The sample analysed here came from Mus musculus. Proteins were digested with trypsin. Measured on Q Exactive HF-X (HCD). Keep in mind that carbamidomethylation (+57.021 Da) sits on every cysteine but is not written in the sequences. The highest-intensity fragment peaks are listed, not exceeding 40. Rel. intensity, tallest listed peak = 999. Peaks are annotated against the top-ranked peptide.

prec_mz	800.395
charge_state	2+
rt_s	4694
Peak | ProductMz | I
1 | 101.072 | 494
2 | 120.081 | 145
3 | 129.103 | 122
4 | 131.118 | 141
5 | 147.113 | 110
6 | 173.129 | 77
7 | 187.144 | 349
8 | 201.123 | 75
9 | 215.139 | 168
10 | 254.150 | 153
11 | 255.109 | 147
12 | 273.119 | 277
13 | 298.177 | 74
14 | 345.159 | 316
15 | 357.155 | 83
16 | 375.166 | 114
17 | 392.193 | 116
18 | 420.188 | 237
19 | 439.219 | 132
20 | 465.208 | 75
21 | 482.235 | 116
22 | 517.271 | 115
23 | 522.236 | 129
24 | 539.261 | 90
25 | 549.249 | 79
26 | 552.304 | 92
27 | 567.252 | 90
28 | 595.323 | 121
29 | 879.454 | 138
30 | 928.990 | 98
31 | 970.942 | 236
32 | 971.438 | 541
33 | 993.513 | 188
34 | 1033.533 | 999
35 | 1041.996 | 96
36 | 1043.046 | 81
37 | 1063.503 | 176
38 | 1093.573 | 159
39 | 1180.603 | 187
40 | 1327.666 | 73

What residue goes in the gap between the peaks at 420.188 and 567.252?
It works out to 147.064, which fits phenylalanine (F) (residue mass 147.068).

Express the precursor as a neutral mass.
First m/z − 1.00728, then × 2: 1598.775 Da.

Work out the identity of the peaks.
147.113 y1, 439.219 y3, 552.304 y4, 879.454 y7, 1033.533 y9, 517.271 y9++, 1180.603 y10, 1327.666 y11, 273.119 b3, 420.188 b4, 567.252 b5, 129.103 y1-H2O, 255.109 b3-H2O, 549.249 b5-H2O, 392.193 a4, 539.261 a5, 482.235 int(PGNNV), 595.323 int(PGNNVI), 101.072 imm. Q, 120.081 imm. F

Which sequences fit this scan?
GSQFFPGNNVIYEK
Match probability: 0.99

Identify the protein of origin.
Protein POF1B (Pof1b, Q8K4L4), residues 156 to 169.